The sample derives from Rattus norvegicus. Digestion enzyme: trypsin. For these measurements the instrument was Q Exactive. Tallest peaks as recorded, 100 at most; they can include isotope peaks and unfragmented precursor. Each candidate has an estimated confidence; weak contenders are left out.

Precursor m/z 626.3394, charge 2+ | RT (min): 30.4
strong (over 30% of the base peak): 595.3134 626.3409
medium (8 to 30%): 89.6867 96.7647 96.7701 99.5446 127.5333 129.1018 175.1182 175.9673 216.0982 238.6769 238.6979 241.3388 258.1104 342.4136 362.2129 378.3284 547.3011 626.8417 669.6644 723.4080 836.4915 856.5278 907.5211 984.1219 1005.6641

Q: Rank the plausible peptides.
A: SAGEALKGLYSR
Estimated confidence: almost certain
Also possible: none

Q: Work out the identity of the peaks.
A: y1 175.1182; y5 595.3134; y6 723.4080; y6²⁺ 362.2129; y7 836.4915; y8 907.5211; y10²⁺ 547.3011; b3 216.0982

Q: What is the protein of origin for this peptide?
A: Ketohexokinase (Khk, Q02974), residues 203 to 214 (not unique: other genes encoding it, 1).

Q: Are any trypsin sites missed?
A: missed=1; after K7.

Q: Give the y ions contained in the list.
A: y1, y5, y6, y7, y8 and y10.